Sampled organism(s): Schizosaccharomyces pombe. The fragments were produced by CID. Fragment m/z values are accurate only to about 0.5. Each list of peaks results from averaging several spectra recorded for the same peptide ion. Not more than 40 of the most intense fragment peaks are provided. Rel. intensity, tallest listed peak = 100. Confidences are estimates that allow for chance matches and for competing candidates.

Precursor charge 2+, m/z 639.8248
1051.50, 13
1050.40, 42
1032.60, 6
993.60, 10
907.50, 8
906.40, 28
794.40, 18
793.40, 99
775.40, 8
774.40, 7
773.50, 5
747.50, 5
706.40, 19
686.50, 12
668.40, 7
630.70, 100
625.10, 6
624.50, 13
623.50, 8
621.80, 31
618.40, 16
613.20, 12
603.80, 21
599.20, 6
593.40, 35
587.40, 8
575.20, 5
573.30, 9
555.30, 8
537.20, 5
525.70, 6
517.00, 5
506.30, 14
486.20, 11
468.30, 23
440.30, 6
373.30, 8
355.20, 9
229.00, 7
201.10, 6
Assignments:
* 201.10 = a2
* 229.00 = b2
* 355.20 = b4-H2O
* 373.30 = b4
* 468.30 = b5-H2O
* 486.20 = b5
* 506.30 = y4
* 525.70 = y10 2+
* 555.30 = b6-H2O
* 573.30 = b6
* 575.20 = y5-H2O
* 593.40 = y5
* 630.70 = p-H2O 2+
* 668.40 = b7-H2O
* 686.50 = b7
* 706.40 = y6
* 773.50 = b8
* 775.40 = y7-H2O
* 793.40 = y7
* 794.40 = y7 13C
* 906.40 = y8
* 907.50 = y8 13C
* 993.60 = y9
* 1032.60 = y10-H2O
* 1050.40 = y10
* 1051.50 = y10 13C
Call: DLGSISLSEETK
P(correct): 0.99
Other possibilities: nothing close
PTMs: none; Calculated mass: 1277.6351 Da; Share of listed intensity explained: 78%; Bond coverage: 7 of 11; Protein: GYF domain-containing protein mpd2 (mpd2, O36025)